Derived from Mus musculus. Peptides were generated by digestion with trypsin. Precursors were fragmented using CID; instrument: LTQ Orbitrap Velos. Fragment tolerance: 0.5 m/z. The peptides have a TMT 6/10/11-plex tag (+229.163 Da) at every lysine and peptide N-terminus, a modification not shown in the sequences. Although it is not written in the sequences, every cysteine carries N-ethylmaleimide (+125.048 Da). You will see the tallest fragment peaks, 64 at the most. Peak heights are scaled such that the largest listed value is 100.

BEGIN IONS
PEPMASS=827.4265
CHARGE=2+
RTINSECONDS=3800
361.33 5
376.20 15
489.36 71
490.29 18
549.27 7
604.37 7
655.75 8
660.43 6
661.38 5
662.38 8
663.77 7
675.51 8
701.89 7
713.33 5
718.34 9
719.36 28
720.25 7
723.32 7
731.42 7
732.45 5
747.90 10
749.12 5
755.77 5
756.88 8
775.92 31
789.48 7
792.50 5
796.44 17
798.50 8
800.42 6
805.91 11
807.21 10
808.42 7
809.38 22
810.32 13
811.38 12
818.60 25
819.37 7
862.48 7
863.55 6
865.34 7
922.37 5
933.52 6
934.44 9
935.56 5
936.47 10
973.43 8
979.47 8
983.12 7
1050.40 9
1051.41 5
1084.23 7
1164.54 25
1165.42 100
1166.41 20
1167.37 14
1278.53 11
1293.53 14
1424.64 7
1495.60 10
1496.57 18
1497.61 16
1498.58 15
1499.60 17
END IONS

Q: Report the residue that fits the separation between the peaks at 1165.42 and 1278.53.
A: The gap comes to 113.11. The residue that fits is leucine or isoleucine (L/I), residue mass 113.08.

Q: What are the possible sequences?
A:
1) MECFNADLK (near certain)

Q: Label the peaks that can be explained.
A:
* 376.20 = y1+
* 489.36 = y2+
* 604.37 = y3+
* 675.51 = y4+
* 718.34 = b3+
* 789.48 = y5+
* 818.60 = p-H2O++
* 865.34 = b4+
* 936.47 = y6+
* 979.47 = b5+
* 1050.40 = b6+
* 1051.41 = b6+ M+1
* 1164.54 = y7+
* 1165.42 = b7+
* 1166.41 = b7+ M+1
* 1278.53 = b8+
* 1293.53 = y8+

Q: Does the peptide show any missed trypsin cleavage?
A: Missed cleavages: none.

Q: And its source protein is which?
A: Sorting nexin-30 (Snx30, Q8CE50), residues 379 to 387.

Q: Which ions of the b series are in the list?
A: b3, b4, b5, b6, b7 and b8.

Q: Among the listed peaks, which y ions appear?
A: y1, y2, y3, y4, y5, y6, y7 and y8.